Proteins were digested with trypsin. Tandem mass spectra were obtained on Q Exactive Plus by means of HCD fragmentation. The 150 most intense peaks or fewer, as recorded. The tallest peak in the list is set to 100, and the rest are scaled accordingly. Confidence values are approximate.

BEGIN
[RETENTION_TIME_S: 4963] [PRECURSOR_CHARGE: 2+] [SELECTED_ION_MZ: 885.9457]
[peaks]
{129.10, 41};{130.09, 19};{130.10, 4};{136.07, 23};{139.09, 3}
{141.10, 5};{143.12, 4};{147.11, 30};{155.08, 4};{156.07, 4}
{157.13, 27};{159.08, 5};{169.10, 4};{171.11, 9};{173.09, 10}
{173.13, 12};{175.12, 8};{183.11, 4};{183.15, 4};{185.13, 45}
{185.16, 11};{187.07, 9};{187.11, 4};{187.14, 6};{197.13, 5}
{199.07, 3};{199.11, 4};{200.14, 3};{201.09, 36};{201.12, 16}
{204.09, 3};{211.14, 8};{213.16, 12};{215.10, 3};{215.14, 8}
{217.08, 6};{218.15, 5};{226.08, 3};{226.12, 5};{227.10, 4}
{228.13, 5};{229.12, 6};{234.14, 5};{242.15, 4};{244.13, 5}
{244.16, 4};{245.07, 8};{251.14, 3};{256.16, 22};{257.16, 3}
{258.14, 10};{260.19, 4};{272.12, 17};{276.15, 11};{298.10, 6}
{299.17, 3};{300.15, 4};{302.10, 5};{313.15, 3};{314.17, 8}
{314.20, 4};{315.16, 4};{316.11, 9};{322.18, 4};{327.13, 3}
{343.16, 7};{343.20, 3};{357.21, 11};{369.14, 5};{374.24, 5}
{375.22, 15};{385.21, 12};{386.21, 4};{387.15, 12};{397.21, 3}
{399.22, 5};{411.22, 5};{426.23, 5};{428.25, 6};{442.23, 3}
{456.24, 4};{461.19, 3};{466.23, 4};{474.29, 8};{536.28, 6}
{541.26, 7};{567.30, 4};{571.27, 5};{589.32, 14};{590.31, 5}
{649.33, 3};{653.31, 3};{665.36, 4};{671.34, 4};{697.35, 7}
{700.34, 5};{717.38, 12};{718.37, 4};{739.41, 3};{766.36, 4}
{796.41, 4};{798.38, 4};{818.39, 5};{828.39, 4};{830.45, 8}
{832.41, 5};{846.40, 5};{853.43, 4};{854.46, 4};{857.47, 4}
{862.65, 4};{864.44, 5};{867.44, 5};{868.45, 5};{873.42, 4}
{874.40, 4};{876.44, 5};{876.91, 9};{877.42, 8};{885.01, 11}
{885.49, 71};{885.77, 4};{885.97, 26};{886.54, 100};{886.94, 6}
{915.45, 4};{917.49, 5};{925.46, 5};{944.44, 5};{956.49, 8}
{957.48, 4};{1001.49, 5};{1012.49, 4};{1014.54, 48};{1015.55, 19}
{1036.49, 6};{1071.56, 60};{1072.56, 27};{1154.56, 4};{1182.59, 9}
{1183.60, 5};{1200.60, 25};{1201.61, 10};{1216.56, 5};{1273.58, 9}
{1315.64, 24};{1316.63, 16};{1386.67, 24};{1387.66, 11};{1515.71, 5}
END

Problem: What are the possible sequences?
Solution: ALAEAN[+0.9840]EGPSLQDVVEK, 99%

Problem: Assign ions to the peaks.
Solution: y1-H2O+ 129.10; y1-NH3+ 130.09; y1-H2O+ M+1 130.10; y1+ 147.11; int. GP 155.08; a2+ 157.13; int. AN[+0.9840]-CO 159.08; int. AE-CO 173.09; int. SL-CO 173.13; int. SL-H2O 183.11; b2+ 185.13; int. AN[+0.9840] 187.07; int. DV-CO 187.11; int. AE 201.09; int. SL 201.12; int. DV 215.10; int. N[+0.9840]E-CO 217.08; int. VE 229.12; int. LQ 242.15; int. N[+0.9840]E 245.07; b3+ 256.16; y2-H2O+ 258.14; int. AEA 272.12; y2+ 276.15; int. EAN[+0.9840]-H2O 298.10; int. N[+0.9840]EG 302.10; int. LAE 314.17; int. EAN[+0.9840] 316.11; int. QDV 343.16; y3-H2O+ 357.21; y3+ 375.22; b4+ 385.21; b4+ M+1 386.21; int. AEAN[+0.9840] 387.15; int. PSLQ 426.23; a5+ 428.25; int. QDVV 442.23; b5+ 456.24; y4+ 474.29; y10++ 536.28; int. PSLQD 541.26; b6+ 571.27; y5+ 589.32; y6-NH3+ 700.34; y6+ 717.38; y7+ 830.45; y8+ 917.49; y9+ 1014.54; b11-H2O+ 1036.49; y10+ 1071.56; y10+ M+1 1072.56; y11-H2O+ 1182.59; y11-H2O+ M+1 1183.60; y11+ 1200.60; y11+ M+1 1201.61; y12+ 1315.64; y12+ M+1 1316.63; y13+ 1386.67; y13+ M+1 1387.66; y14+ 1515.71